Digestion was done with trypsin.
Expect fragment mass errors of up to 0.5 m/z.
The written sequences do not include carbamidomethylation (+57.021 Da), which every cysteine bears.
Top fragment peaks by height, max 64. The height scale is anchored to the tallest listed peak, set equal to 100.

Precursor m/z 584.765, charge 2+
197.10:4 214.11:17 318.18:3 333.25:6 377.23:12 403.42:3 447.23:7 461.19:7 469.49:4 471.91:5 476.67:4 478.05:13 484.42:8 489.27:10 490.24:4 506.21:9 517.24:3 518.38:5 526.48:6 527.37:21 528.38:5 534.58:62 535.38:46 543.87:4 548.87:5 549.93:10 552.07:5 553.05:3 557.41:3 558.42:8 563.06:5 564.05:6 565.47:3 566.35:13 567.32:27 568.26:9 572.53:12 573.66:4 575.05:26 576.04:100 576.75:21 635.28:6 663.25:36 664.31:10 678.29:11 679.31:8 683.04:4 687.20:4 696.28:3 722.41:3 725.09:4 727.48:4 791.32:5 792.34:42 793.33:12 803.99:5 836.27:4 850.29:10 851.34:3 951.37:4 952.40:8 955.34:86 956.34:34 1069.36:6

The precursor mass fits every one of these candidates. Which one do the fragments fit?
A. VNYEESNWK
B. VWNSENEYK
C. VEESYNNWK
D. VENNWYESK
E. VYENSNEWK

Answer: A
Totals of matched b and y ions: 15 for A, 3 for B, 6 for C, 3 for D and 7 for E.

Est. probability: 0.99
Fragment matches: 197.10: b2-NH3, 214.11: b2, 333.25: y2, 377.23: b3, 447.23: y3, 489.27: b4-NH3, 490.24: b4-NH3 iso1, 506.21: b4, 517.24: y4-NH3, 534.58: y4, 576.04: precursor-H2O++, 576.75: precursor-NH3++, 635.28: b5, 663.25: y5, 664.31: y5 iso1, 722.41: b6, 792.34: y6, 793.33: y6 iso1, 836.27: b7, 955.34: y7, 956.34: y7 iso1, 1069.36: y8